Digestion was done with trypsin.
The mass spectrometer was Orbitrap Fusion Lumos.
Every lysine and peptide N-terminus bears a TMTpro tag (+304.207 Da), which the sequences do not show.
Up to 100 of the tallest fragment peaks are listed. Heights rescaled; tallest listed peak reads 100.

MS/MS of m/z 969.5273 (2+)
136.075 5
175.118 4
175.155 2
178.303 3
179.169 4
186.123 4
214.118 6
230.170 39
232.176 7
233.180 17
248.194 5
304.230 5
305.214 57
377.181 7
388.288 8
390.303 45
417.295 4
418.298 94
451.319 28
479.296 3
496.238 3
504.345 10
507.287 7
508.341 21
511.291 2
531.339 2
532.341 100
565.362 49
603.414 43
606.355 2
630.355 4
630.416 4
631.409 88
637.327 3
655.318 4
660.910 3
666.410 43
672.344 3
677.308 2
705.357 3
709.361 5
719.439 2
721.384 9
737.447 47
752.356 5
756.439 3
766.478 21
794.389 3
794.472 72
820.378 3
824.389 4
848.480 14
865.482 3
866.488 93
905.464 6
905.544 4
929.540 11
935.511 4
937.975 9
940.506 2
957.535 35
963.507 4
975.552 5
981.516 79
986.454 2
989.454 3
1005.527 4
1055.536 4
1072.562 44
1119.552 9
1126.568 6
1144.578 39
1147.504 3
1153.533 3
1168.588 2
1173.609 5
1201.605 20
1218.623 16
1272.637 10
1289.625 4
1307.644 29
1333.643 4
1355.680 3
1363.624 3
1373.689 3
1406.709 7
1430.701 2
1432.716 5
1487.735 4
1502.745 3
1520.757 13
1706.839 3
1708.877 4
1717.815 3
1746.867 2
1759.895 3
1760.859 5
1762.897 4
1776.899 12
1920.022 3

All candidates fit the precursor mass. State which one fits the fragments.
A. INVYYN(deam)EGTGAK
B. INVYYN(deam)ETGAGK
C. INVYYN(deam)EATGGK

Answer: C, INVYYN(deam)EATGGK.

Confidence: secure, 99%
Peaks accounted for: {"imm Y": 136.075, "internal-NV-CO": 186.123, "internal-NV": 214.118, "cleaved tag": 305.214, "internal-NVY": 377.181, "a1": 390.303, "b1": 418.298, "y1": 451.319, "a2": 504.345, "y2": 508.341, "b2": 532.341, "y3": 565.362, "a3": 603.414, "b3": 631.409, "y4": 666.410, "y5-H2O": 719.439, "y5": 737.447, "a4": 766.478, "b4": 794.472, "y6-H2O": 848.480, "y6": 866.488, "a5": 929.540, "b5-NH3": 940.506, "b5": 957.535, "y7-H2O": 963.507, "y7": 981.516, "b6-NH3": 1055.536, "b6": 1072.562, "y8-H2O": 1126.568, "y8": 1144.578, "a7": 1173.609, "b7": 1201.605, "b8": 1272.637, "y9-H2O": 1289.625, "y9": 1307.644, "b9-H2O": 1355.680, "b9": 1373.689, "y10": 1406.709, "b10": 1430.701, "b11": 1487.735, "y11-H2O": 1502.745, "y11": 1520.757}